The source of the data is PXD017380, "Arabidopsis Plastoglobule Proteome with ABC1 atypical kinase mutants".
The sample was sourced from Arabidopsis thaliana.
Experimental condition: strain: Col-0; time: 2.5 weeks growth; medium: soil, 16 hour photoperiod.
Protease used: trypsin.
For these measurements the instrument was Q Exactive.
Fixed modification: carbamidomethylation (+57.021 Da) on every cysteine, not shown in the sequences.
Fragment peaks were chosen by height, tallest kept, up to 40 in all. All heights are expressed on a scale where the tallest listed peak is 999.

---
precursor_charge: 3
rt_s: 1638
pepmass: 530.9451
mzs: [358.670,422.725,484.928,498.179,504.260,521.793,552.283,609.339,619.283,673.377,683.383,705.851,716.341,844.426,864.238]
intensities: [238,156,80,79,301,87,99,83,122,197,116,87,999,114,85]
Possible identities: {"(+42.01)-M(+15.99)SRVSPKTVDDAVK": "uncertain, 40%", "M(+15.99)PGVFVVKPDGSGQR picked at isotope +1": "outside chance, 15%"}
Another sequence also explains some of the peaks.
Neutral mass: 1589.813 Da
Interpreted peaks, taking the likeliest candidate: 716.341 = b6, 358.670 = b6^2, 422.725 = b7^2, 619.283 = b5, 844.426 = b7